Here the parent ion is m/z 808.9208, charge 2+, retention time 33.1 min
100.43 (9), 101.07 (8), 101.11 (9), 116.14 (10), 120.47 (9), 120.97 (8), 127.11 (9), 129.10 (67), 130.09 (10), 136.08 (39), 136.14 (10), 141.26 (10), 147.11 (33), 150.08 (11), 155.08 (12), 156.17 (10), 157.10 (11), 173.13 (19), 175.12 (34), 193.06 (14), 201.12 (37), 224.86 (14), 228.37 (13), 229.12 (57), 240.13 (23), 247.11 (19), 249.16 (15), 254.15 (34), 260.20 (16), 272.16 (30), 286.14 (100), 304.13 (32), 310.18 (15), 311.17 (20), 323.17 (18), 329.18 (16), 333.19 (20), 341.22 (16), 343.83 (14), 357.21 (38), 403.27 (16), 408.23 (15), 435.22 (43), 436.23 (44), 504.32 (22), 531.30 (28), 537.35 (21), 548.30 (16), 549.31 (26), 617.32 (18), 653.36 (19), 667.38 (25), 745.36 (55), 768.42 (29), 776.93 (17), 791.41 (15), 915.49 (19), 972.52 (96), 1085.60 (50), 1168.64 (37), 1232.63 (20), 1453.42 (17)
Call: VEGVM[+15.9949]LGFTYTQKK, probability 99%
Elemental formula: C73H117N17O22S; Theoretical neutral mass: 1615.8280 Da; Share of listed intensity explained: 47%; Bond coverage: 11 of 13; Observed mass: 1615.827 Da
What each peak is:
  147.11 y1+
  403.27 y3+
  504.32 y4+
  667.38 y5+
  768.42 y6+
  915.49 y7+
  972.52 y8+
  1085.60 y9+
  1232.63 y10+
  229.12 b2+
  286.14 b3+
  129.10 y1-H2O+
  130.09 y1-NH3+
  1168.64 y10-CH4SO+
  201.12 a2+
  776.93 precursor-CH4SO++
  304.13 internal GVM[+15.9949]
  101.07 immonium Q
  101.11 immonium K
  136.08 immonium Y

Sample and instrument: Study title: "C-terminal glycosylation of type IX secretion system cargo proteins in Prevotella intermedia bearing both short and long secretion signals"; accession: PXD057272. The sample was prepared from Prevotella intermedia ATCC 25611 = DSM 20706. Protease: trypsin. MS instrument: Orbitrap Fusion Lumos.